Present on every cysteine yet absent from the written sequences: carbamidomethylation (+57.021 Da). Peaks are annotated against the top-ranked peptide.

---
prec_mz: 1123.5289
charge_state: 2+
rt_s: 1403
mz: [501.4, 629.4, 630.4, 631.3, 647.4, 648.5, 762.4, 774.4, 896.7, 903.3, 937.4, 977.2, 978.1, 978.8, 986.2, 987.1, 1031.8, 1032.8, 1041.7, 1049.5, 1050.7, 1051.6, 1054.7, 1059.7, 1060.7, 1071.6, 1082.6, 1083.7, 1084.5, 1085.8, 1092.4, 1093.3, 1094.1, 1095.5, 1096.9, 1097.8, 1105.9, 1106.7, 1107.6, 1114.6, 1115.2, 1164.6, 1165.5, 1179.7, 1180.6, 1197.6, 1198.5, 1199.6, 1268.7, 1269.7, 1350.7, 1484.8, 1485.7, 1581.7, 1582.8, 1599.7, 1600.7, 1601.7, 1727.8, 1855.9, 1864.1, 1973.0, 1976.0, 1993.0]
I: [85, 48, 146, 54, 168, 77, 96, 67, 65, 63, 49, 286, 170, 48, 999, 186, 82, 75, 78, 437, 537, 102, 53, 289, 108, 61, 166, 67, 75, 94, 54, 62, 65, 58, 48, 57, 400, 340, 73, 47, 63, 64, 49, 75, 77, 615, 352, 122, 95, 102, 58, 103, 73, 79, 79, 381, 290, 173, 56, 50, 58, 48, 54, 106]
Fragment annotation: 647.4 (y5) | 762.4 (y6 +D) | 1049.5 (y9 +ASE) | 1164.6 (y10 +D) | 1350.7 (y12 +SV) | 1993.0 (y18) | 1082.6 (b10) | 1197.6 (b11 +D) | 1268.7 (b12 +A) | 1484.8 (b14 +SE) | 1599.7 (b15 +D) | 1727.8 (b16 +Q) | 1855.9 (b17 +K) | 986.2 (b18²⁺ +D) | 1050.7 (b19²⁺ +E) | 501.4 (y4-H2O) | 629.4 (y5-H2O) | 630.4 (y5-NH3) | 774.4 (y14-H2O²⁺) | 1976.0 (y18-NH3) | 1179.7 (b11-H2O) | 1180.6 (b11-NH3) | 1581.7 (b15-H2O) | 1054.7 (a10) | 1114.6 (precursor-H2O²⁺) | 631.3 (y5-NH3 isotope) | 648.5 (y5 isotope) | 1083.7 (b10 isotope) | 1165.5 (y10 isotope) | 1198.5 (b11 isotope) | 1485.7 (b14 isotope) | 1600.7 (b15 isotope)
Call: RPEAVQNTSVDASEDQKDEK (confident)
Formula: C90H148N28O39; Theoretical neutral mass: 2245.0458 Da; Precursor error: -1.2 ppm; Bonds covered: 11 of 19; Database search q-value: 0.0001; Neutral mass: 2245.043 Da

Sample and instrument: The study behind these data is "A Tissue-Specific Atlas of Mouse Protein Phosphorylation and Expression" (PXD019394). The sample is from Mus musculus. Sample details: run type: fraction series; material: brain; extract: whole proteome, in-gel tryptic digest; fraction: 5. Digested with trypsin. The instrument in this experiment was LTQ Orbitrap; ions were fragmented by CID. MS2 resolution: low (0.5 m/z tolerance).